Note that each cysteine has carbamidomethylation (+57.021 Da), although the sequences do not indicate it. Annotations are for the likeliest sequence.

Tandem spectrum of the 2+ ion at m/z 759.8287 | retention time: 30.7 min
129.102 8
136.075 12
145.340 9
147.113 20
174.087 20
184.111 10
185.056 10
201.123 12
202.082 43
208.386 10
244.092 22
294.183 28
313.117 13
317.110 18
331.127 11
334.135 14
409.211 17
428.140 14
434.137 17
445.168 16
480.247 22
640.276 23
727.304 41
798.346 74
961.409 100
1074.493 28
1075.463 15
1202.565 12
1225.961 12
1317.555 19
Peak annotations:
147.113: y1 +K
294.183: y2 +F
409.211: y3 +D
480.247: y4 +A
640.276: y5 +C
727.304: y6 +S
798.346: y7 +A
961.409: y8 +Y
1074.493: y9 +L
1202.565: y10 +Q
202.082: b2 +NS
317.110: b3 +D
445.168: b4 +Q
129.102: y1-18
185.056: b2-17
428.140: b4-17
174.087: a2
244.092: internal DQ
313.117: internal SDQ-18
331.127: internal SDQ
434.137: internal SCAD
136.075: immonium Y
Best match: NSDQLYASCADFK
Assignment confidence: secure
Other candidates: none
Mods: only the fixed ones
Precursor error: -1.8 ppm
Protein match: Ribosomal RNA-processing protein 9 (RRP9, Q06506)
Residues: 291-303
Taxon: Saccharomyces cerevisiae
Measured neutral mass: 1517.643 Da

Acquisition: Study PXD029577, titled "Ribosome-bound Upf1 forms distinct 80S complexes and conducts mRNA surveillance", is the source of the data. The sample analysed here came from Saccharomyces cerevisiae. RNase I-digested lysates; anti-FLAG immunopurification of ribosomes; sucrose cushion pelleting; short SDS-PAGE, in-gel trypsin digestion; nanoLC C18 reversed-phase, 60 min gradient; data-dependent HCD MS/MS on Orbitrap Fusion Lumos or Q Exactive. Experimental condition: method: Orbitrap Fusion Lumos, C-terminal FLAG tag dataset. The digesting enzyme was trypsin.